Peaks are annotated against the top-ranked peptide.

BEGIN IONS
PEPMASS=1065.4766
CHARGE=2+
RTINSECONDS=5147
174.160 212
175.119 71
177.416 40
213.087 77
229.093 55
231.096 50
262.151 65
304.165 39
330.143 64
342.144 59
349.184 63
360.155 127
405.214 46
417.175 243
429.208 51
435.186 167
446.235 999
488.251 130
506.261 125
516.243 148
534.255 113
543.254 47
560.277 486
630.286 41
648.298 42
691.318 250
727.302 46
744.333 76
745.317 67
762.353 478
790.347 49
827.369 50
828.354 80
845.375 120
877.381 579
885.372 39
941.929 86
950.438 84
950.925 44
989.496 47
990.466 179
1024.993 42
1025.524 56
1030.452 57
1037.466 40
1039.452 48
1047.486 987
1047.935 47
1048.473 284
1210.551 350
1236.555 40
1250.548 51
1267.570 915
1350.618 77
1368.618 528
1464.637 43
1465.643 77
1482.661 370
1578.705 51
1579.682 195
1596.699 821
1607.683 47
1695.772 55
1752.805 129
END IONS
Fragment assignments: y1 +R at 175.119, y2 +S at 262.151, y3 +S at 349.184, y4 +P at 446.235, y5 +N at 560.277, y6 +M at 691.318, y8 +DA at 877.381, y9 +I at 990.466, y10 +G at 1047.486, y11 +Y at 1210.551, y12 +G at 1267.570, y14 +NT at 1482.661, y15 +N at 1596.699, y16 +V at 1695.772, y17 +G at 1752.805, y18++ +F at 950.438, b2 +ET at 231.096, b4 +FG at 435.186, b5 +V at 534.255, b6 +N at 648.298, b13 at 1368.618, y4-NH3 at 429.208, y5-NH3 at 543.254, y10-NH3 at 1030.452, y12-NH3 at 1250.548, y14-H2O at 1464.637, y14-NH3 at 1465.643, y15-H2O at 1578.705, y15-NH3 at 1579.682, y15-NH3++ at 790.347, y18-NH3++ at 941.929, b2-H2O at 213.087, b3-H2O at 360.155, b4-H2O at 417.175, b5-H2O at 516.243, b6-H2O at 630.286, b7-H2O at 744.333, b7-NH3 at 745.317, b8-H2O at 845.375, b12-NH3 at 1236.555, a5 at 506.261, internal NN at 229.093, internal FGV at 304.165, internal NNT at 330.143, internal TFGV at 405.214
Peptide matches:
- ETFGVNNTGYGIDAMNPSSR, probability 99%
Mods: none | Monoisotopic mass: 2128.9484 Da | Precursor mass error: -4.6 ppm | Backbone bonds with an ion: 17 of 19 | Source protein: Eukaryotic translation initiation factor 3 subunit J (Eif3j, A0A8C2LMG5) | Taxon: Cricetulus griseus

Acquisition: Biological source: Cricetulus griseus. Experimental condition: strain: CHO-K1 (monoclonal antibody producing); material: cells; medium: SFM-II; treatment: 37 °C (no shift). Digestion of the proteins employed trypsin. The measurements used Orbitrap Eclipse as the mass spectrometer and HCD for fragmentation.